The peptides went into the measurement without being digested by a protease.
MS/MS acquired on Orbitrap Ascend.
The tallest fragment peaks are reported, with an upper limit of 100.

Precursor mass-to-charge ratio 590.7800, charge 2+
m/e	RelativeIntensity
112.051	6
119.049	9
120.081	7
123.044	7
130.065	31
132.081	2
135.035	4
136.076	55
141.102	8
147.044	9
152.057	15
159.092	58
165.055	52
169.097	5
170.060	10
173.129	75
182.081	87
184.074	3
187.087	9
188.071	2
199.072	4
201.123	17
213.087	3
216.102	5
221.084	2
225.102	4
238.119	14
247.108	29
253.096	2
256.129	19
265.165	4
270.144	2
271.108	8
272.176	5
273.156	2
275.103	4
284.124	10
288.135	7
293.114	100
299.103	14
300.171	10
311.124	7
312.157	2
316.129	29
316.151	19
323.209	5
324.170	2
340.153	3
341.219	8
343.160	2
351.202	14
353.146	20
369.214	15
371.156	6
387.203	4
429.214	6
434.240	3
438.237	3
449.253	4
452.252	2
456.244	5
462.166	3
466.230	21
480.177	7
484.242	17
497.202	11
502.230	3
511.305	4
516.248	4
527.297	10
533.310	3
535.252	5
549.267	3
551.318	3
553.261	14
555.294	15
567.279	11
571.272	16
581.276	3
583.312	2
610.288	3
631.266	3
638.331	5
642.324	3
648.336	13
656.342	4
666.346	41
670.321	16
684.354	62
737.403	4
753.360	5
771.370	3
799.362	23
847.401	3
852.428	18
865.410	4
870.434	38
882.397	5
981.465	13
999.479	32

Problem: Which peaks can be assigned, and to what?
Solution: 182.08 -> y1, 311.12 -> y2, 497.20 -> y3, 610.29 -> y4, 865.41 -> y7, 201.12 -> b2, 316.15 -> b3, 484.24 -> b5, 571.27 -> b6, 684.35 -> b7, 870.43 -> b8, 999.48 -> b9, 293.11 -> y2-H2O, 847.40 -> y7-H2O, 466.23 -> b5-H2O, 553.26 -> b6-H2O, 666.35 -> b7-H2O, 852.43 -> b8-H2O, 981.47 -> b9-H2O, 173.13 -> a2, 456.24 -> a5, 141.10 -> internal PA-CO, 169.10 -> internal PA, 213.09 -> internal DP, 238.12 -> internal PAS-H2O, 256.13 -> internal PAS, 272.18 -> internal LW-CO, 284.12 -> internal DPA, 288.14 -> internal WE-CO, 300.17 -> internal LW, 312.16 -> internal VDP, 316.13 -> internal WE, 369.21 -> internal PASL, 371.16 -> internal DPAS, 387.20 -> internal SLW, 429.21 -> internal LWE, 516.25 -> internal SLWE, 555.29 -> internal PASLW, 136.08 -> imm Y, 159.09 -> imm W

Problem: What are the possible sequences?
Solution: TVDPASLWEY
Probability: 99%

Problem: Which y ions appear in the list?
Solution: y1, y2, y3, y4 and y7.

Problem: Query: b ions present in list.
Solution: b2, b3, b5, b6, b7, b8 and b9.

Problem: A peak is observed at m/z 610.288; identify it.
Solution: The m/z 610.288 peak is y4, meaning the last 4 residues (LWEY), charge 1+.